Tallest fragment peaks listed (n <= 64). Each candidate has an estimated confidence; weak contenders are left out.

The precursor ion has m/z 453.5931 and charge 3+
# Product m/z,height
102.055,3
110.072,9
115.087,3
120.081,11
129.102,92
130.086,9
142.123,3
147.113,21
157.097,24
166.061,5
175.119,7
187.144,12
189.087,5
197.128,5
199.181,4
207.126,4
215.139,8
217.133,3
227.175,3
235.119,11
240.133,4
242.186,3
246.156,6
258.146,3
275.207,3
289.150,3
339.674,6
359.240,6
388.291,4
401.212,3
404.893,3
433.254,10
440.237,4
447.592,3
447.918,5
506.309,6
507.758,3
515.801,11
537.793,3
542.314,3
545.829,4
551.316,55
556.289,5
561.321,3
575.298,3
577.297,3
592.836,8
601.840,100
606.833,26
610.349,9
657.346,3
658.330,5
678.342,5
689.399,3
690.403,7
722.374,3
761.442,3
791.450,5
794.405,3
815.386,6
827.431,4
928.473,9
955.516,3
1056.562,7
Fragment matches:
m/z 147.113: y1 +K
m/z 275.207: y2 +K
m/z 388.291: y3 +L
m/z 515.801: y8++
m/z 551.316: y9++ +A
m/z 601.840: y10++ +T
m/z 157.097: b1 +[Carbamyl]-L
m/z 258.146: b2 +T
m/z 606.833: b10++
m/z 130.086: y1-NH3
m/z 542.314: y9-H2O++
m/z 592.836: y10-H2O++
m/z 240.133: b2-H2O
m/z 129.102: a1
m/z 447.592: parent-H2O+++
m/z 447.918: parent-NH3+++
m/z 242.186: int LK
m/z 102.055: E immonium
Match: [Carbamyl]-LTAERVEELKK (confidence 99%)
Mods: carbamylation on the N-terminus | Elemental formula: C58H103N17O20 | Calculated monoisotopic mass: 1357.7565 Da | Error: +0.7 ppm | Backbone bonds with an ion: 6 of 10

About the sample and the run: Organism(s): Homo sapiens. Experimental condition: strain: U2OS; treatment: hydroxyurea; time: 2 h; extract: His10-SUMO-2 conjugate purification (denaturing). Proteolysis was carried out with trypsin. Fragmentation technique: HCD.